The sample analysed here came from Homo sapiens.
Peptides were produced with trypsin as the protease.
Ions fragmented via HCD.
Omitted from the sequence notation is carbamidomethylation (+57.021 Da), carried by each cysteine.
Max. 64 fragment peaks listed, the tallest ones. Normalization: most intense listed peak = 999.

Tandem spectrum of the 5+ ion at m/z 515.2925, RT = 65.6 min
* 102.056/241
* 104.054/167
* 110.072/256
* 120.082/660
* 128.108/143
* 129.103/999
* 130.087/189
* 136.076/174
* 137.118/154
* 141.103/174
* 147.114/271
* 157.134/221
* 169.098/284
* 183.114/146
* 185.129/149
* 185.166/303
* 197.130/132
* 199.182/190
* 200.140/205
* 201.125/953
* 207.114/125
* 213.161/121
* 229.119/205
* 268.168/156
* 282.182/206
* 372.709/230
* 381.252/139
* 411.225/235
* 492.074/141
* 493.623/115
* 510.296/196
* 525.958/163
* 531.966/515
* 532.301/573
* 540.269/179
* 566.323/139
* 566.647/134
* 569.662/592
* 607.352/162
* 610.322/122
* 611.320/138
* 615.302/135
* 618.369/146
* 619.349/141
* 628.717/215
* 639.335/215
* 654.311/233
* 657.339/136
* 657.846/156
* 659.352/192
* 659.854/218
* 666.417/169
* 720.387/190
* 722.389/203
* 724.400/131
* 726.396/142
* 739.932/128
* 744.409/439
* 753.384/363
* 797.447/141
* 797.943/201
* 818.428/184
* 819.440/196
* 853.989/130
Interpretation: VPAIEENLLDDKHLLKPWDAKK
Probability: 99%
Modifications: none
Formula: C118H190N30O34
Calculated monoisotopic mass: 2571.4061 Da
Precursor error: +7.8 ppm
Bond coverage: 12 of 21
Protein match: CREB-regulated transcription coactivator 2 (CRTC2, Q53ET0)
Species: Homo sapiens
Neutral mass: 2571.426 Da
Identified fragments: immonium E = 102.06, immonium H = 110.07, y1-H2O = 129.10, y1-NH3 = 130.09, y1 = 147.11, b2 = 197.13, b3 = 268.17, internal-PAI = 282.18, y6^2+ = 372.71, b4 = 381.25, internal-PAIE = 411.23, y12^3+ = 493.62, b5 = 510.30, y13^3+ = 531.97, y13^3+ 13C = 532.30, internal-PAIEE = 540.27, y14^3+ = 569.66, y15^3+ = 607.35, y10^2+ = 618.37, b6 = 639.34, internal-PAIEEN = 654.31, y6-H2O = 726.40, y12^2+ = 739.93, y6 = 744.41, b7 = 753.38, y13^2+ = 797.45, y13^2+ 13C = 797.94, y14^2+ = 853.99